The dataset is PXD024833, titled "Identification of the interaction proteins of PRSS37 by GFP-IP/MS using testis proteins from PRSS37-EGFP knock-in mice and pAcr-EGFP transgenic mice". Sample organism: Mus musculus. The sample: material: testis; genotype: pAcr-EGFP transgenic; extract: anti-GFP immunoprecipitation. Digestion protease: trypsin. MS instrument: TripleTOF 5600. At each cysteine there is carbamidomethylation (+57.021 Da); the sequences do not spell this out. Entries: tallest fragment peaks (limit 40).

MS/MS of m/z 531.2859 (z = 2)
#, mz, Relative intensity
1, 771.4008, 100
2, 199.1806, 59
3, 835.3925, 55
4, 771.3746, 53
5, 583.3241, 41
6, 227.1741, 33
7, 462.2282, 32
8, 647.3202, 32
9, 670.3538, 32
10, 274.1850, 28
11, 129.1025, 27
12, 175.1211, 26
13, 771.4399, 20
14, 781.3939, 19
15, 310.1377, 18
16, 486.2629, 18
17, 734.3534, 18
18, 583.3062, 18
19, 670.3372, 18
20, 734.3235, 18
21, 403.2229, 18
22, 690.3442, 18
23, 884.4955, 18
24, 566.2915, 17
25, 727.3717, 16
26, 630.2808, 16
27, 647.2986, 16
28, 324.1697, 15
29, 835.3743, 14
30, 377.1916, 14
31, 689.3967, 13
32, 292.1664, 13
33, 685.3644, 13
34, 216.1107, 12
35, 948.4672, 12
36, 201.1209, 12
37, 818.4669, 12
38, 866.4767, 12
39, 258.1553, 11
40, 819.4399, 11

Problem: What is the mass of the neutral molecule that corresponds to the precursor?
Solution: It is 1060.557 Da, since (m/z − 1.00728) × 2 gives that value.

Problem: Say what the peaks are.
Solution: 175.12 -> y1; 274.19 -> y2; 403.22 -> y3; 647.32 -> y5; 734.35 -> y6; 835.39 -> y7; 948.47 -> y8; 227.17 -> b2; 486.26 -> y4-CH4SO; 630.28 -> y5-NH3; 199.18 -> a2

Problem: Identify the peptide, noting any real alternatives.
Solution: LLTSPM(ox)EVR - very high

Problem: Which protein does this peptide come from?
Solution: Dynein regulatory complex protein 10 (Iqcd, Q9D3V1), residues 195 to 203.